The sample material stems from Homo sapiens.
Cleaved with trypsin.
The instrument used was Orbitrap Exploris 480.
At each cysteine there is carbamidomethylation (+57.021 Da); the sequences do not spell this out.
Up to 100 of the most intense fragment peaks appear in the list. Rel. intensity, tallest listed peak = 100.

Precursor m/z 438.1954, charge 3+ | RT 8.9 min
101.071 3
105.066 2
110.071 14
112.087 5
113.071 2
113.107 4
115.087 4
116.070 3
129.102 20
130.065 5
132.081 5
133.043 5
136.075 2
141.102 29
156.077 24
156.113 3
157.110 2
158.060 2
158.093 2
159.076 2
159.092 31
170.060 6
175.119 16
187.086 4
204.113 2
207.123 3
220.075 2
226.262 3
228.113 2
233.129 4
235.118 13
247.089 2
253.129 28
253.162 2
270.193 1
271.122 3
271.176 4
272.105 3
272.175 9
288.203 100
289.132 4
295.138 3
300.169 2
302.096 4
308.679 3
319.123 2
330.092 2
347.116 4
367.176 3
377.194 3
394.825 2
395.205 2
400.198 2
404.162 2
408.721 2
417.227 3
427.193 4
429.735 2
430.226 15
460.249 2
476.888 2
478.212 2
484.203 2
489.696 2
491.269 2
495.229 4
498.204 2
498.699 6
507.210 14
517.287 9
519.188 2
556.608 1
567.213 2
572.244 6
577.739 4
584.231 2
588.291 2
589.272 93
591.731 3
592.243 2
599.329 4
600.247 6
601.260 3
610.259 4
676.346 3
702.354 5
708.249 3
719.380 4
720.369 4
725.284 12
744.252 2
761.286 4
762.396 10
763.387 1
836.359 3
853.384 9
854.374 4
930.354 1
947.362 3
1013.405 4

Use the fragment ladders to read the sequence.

The precursor sits at m/z 438.1954 with charge 3+, so the neutral mass is 1311.564 Da.

y series (read from the C-terminus; start 19.018, water plus a proton):
y1 156.077: +137.059 = H
y2 253.129: +97.052 = P
y3 367.176: +114.047 = N
y4 495.229: +128.053 = Q
y5 610.259: +115.030 = D
y6 725.284: +115.025 = D
y7 853.384: +128.100 = K
y8 1013.405: +160.021 = C(+57.02)
Taking the last y ion from MH+ leaves 299.17 = possibly L/I + W (order not shown)

b series, N-terminal residue first, counted from a proton (1.007):
b2 300.169: +299.162 = possibly L/I + W (order not shown)
b4 588.291: +288.122 = possibly C(+57.02) + K (order not shown)

Reading, N- to C-terminus: <299.162>CKDDQNPH (unresolved stretches are given as masses).

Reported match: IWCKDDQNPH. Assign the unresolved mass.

IW weighs 299.163, for the gap of 299.162.
Its calculated mass is 1311.567 Da, and the precursor gives 1311.564.

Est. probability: 99%
Ion assignments:
m/z 156.077: y1
m/z 253.129: y2
m/z 367.176: y3
m/z 495.229: y4
m/z 610.259: y5
m/z 725.284: y6
m/z 853.384: y7
m/z 427.193: y7²⁺
m/z 1013.405: y8
m/z 507.210: y8²⁺
m/z 600.247: y9²⁺
m/z 300.169: b2
m/z 588.291: b4
m/z 235.118: y2-H2O
m/z 478.212: y4-NH3
m/z 592.243: y5-H2O
m/z 708.249: y6-NH3
m/z 836.359: y7-NH3
m/z 498.204: y8-H2O²⁺
m/z 498.699: y8-NH3²⁺
m/z 591.731: y9-NH3²⁺
m/z 272.175: a2
m/z 404.162: internal-CKD
m/z 519.188: internal-CKDD
m/z 101.071: imm. Q
m/z 110.071: imm. H
m/z 133.043: imm. C(cam)
m/z 159.092: imm. W